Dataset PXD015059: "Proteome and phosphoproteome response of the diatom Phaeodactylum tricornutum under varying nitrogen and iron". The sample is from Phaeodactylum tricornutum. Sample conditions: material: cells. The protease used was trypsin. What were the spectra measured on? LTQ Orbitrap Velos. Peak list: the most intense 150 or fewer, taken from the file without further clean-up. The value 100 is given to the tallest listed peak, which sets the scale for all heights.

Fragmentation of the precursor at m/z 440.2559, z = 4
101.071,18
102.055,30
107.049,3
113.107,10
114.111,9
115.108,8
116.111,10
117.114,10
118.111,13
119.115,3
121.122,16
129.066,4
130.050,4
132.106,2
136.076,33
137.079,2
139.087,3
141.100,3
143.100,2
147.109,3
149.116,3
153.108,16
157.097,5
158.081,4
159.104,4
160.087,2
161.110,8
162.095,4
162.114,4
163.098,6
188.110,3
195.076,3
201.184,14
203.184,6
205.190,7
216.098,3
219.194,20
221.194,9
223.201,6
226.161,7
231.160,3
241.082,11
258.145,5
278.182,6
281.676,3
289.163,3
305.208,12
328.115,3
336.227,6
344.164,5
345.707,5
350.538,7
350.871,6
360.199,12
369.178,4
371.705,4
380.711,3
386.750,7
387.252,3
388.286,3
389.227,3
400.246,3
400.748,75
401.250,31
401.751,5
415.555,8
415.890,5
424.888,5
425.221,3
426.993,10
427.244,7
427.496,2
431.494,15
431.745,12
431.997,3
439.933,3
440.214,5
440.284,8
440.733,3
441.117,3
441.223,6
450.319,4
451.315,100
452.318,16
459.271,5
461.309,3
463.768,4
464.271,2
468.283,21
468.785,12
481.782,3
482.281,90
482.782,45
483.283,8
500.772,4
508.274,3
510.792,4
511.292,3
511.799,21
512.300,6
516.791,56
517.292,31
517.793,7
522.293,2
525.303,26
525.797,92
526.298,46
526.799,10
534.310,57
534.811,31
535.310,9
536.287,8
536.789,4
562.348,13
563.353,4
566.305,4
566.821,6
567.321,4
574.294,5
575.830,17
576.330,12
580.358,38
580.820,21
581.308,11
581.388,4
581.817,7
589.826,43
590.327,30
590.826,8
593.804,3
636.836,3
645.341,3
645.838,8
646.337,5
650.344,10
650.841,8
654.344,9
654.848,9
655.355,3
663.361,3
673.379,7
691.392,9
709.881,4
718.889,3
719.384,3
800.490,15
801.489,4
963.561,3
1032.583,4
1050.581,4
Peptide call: [iTRAQ8plex]-RPLEYSQEK[iTRAQ8plex]
Certainty: 99%
Mods: an iTRAQ 8-plex tag on the N-terminus and an iTRAQ 8-plex tag on K9; Calculated mass: 1756.9933 Da; Precursor mass error: +0.7 ppm; Backbone bonds with an ion: 7 of 8; Organism: Phaeodactylum tricornutum; Observed mass: 1756.994 Da; Residues the ladder does not order: P2-L3
Peaks accounted for: y1 451.315, b6²⁺ 525.797, b5²⁺ 482.281, b4²⁺ 400.748, b6-H2O²⁺ 516.791, b6²⁺+i 526.298, b5²⁺+i 482.782, b7²⁺ 589.826, y2 580.358, immonium Y 136.076, b6-H2O²⁺+i 517.292, b4²⁺+i 401.250, immonium E 102.055, b7²⁺+i 590.327, b7-H2O²⁺ 580.820, immonium Q 101.071, reporter 121.122, y1+i 452.318, b4 800.490, reporter 118.111, y2-H2O 562.348, b7-NH3²⁺ 581.308, reporter 113.107, b6²⁺+2i 526.799, reporter 117.114, reporter 116.111, reporter 114.111, b8²⁺ 654.344, b8²⁺+i 654.848, y3-NH3 691.392, b7²⁺+2i 590.826, reporter 115.108, b5²⁺+2i 483.283, b8-NH3²⁺ 645.838, y1²⁺ 226.161, b6-H2O²⁺+2i 517.793, b3²⁺ 336.227, b4²⁺+2i 401.751, y3-H2O²⁺ 345.707, b8-NH3²⁺+i 646.337, b4+i 801.489, b6 1050.581, y2-H2O+i 563.353, b6-H2O 1032.583, b1 461.309, y4-H2O²⁺ 389.227, int SQ 216.098, reporter 119.115, b8-H2O²⁺ 645.341, b5 963.561, y2-H2O²⁺ 281.676, b1²⁺ 231.160, b8²⁺+2i 655.355, immonium Y+i 137.079